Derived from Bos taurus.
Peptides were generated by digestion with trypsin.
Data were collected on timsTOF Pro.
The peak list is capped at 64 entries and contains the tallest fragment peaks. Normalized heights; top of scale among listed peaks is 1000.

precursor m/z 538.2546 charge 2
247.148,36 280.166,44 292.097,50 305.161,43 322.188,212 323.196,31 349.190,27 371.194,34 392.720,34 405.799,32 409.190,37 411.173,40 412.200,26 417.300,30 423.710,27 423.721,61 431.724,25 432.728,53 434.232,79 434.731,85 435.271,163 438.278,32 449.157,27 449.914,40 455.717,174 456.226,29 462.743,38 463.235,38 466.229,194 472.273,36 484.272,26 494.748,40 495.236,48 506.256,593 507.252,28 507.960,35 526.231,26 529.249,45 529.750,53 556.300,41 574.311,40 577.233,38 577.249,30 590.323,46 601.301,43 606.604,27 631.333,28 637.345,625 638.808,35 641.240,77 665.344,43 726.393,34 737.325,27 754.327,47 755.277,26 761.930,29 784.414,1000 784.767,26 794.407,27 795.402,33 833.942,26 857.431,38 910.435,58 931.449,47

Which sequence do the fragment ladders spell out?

For precursor m/z 538.2546 and charge 2+: neutral mass 1074.495 Da.

Take water plus a proton (19.018) as the start and read the y series from the C-terminus:
y2 322.188: +303.170 = a gap, perhaps F + R
y3 435.271: +113.083 = L/I
y ion 637.345: +202.074 = a gap, perhaps A + M, or C + V, or D + S
y ion 784.414: +147.069 = F
y ion 931.449: +147.035 = M(+15.99)
What is left from the last y ion to MH+: 144.05 = a gap, perhaps G + S

Series: b; read from: N-terminus; start: a proton (1.007):
b ion 292.097: +291.090 = a gap, left open
b ion 641.240: +349.143 = a gap, perhaps W + Y
b ion 754.327: +113.087 = L/I
b ion 910.435: +156.108 = R
Difference between MH+ less water and the last b ion: 147.06 = F

Putting the steps together: {144.05}M[Oxidation]F{202.074}LRF. This is not a full sequence. Any L could be I.

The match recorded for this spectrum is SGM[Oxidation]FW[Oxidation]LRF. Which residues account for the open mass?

- SG: calculated 144.053, observed 144.05
- W[Oxidation]: calculated 202.074, observed 202.074
Calculated mass 1074.496 Da; observed 1074.495 Da.

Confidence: probable
Matched peaks: 292.097 b(3); 305.161 y(2)-NH3; 322.188 y(2); 434.232 y(6)-CH4SO^2; 434.731 y(6)-CH4SO^2 iso1; 435.271 y(3); 455.717 b(7)^2; 462.743 y(7)-CH4SO^2; 463.235 internal FW[Oxidation]L; 466.229 y(6)^2; 494.748 y(7)^2; 506.256 precursor-CH4SO^2; 529.249 precursor-H2O^2; 529.750 precursor-NH3^2; 637.345 y(4); 641.240 b(5); 754.327 b(6); 784.414 y(5); 910.435 b(7); 931.449 y(6)